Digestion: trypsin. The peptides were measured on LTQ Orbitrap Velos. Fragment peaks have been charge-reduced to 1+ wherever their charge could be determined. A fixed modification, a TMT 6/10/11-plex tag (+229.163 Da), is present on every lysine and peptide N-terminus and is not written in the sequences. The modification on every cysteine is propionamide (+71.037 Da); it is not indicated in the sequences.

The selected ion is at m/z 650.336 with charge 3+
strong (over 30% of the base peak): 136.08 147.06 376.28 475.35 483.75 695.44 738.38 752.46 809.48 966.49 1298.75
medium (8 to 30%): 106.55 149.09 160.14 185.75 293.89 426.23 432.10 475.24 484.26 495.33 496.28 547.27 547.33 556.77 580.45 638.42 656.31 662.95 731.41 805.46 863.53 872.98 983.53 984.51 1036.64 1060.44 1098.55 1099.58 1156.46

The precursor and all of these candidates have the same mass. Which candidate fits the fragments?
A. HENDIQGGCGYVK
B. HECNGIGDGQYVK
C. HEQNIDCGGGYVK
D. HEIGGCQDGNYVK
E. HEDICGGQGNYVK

C, namely HEQNIDCGGGYVK. Matching b and y ions: 9 for A, 5 for B, 14 for C, 7 for D and 7 for E.

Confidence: 99%
Interpreted peaks: 738.38 b4+, 966.49 b6+, 475.35 y2+, 376.28 y1+, 809.48 y6+, 483.75 b6++, 752.46 y5+, 695.44 y4+, 136.08 immonium Y, 1098.55 y8+, 475.24 b6-NH3++, 638.42 y3+, 983.53 y7+, 496.28 b2+, 426.23 b5++, 656.31 b10++